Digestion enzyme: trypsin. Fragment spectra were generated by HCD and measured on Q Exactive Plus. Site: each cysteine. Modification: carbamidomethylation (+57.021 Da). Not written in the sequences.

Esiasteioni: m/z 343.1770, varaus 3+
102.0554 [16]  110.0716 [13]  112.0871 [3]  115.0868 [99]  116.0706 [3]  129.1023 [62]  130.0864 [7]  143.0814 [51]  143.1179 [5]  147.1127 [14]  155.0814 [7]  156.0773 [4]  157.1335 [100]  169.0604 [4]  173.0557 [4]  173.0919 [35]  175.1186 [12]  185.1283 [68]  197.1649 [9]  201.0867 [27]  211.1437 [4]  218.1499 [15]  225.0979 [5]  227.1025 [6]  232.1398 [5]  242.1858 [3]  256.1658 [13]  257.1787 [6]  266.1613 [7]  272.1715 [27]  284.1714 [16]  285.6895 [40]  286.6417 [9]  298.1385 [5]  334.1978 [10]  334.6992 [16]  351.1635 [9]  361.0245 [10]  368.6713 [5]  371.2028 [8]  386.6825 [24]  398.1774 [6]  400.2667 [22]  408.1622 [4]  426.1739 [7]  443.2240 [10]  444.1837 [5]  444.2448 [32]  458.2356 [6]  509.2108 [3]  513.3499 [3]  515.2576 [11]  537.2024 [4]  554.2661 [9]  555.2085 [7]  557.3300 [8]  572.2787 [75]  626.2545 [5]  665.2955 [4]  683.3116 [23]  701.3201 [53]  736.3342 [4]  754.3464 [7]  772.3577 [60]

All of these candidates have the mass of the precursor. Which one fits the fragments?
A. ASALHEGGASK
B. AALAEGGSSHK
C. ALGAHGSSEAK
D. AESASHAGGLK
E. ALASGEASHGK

B, namely AALAEGGSSHK.

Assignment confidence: 99%
Peak assignments:
157.1335: internal AL-CO
115.0868: a2
572.2787: y6
185.1283: internal AL
129.1023: y1-H2O
772.3577: y8
701.3201: y7
143.0814: b2
173.0919: internal AE-CO
201.0867: internal AE
386.6825: y8++
683.3116: y7-H2O
102.0554: immonium E
284.1714: y2
147.1127: y1
110.0716: immonium H
256.1658: b3
515.2576: y5
443.2240: y9++
554.2661: y6-H2O
286.6417: y6++
351.1635: y7++
371.2028: y3
266.1613: y2-H2O
130.0864: y1-NH3
754.3464: y8-H2O
458.2356: y4
225.0979: internal SH